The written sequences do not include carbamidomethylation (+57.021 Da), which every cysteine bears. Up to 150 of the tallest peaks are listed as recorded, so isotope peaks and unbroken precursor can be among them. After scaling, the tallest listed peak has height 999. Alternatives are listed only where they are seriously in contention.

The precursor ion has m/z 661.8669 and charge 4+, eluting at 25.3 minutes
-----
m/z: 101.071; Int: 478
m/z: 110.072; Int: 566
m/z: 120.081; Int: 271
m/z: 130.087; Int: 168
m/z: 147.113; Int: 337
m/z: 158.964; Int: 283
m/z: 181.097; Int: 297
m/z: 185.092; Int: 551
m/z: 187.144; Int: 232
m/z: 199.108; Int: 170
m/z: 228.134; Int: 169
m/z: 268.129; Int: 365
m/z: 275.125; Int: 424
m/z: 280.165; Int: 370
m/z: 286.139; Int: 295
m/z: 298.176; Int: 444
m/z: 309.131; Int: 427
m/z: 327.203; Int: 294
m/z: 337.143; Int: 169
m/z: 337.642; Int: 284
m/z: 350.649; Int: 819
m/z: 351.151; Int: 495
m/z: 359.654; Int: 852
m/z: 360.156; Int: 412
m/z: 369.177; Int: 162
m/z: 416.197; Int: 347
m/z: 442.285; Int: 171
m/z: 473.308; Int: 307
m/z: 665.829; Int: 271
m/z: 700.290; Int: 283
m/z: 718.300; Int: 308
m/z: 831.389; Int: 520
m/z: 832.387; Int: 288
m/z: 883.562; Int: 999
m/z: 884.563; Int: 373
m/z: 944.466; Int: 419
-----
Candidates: {"HHNNNTLITTTTIQATPTVINLVK": 0.90}
Mods: none | Elemental formula: C115H194N34O37 | Explained intensity: 81% | Backbone bonds with an ion: 8 of 23
Ion assignments: 101.071 [imm. Q] | 110.072 [imm. H] | 130.087 [y1-NH3] | 147.113 [y1] | 181.097 [internal TP-H2O] | 199.108 [internal TP] | 228.134 [internal IN] | 275.125 [b2] | 280.165 [internal PTV-H2O] | 298.176 [internal PTV] | 309.131 [b5 2+] | 327.203 [internal VIN] | 350.649 [b6-H2O 2+] | 351.151 [b6-H2O 2+ isotope] | 359.654 [b6 2+] | 360.156 [b6 2+ isotope] | 416.197 [b7 2+] | 442.285 [y8 2+] | 473.308 [y4] | 665.829 [b12-H2O 2+] | 700.290 [b6-H2O] | 718.300 [b6] | 831.389 [b7] | 832.387 [b7 isotope] | 883.562 [y8] | 884.563 [y8 isotope] | 944.466 [b8]

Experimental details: Protease used: trypsin. These spectra were measured on Q Exactive.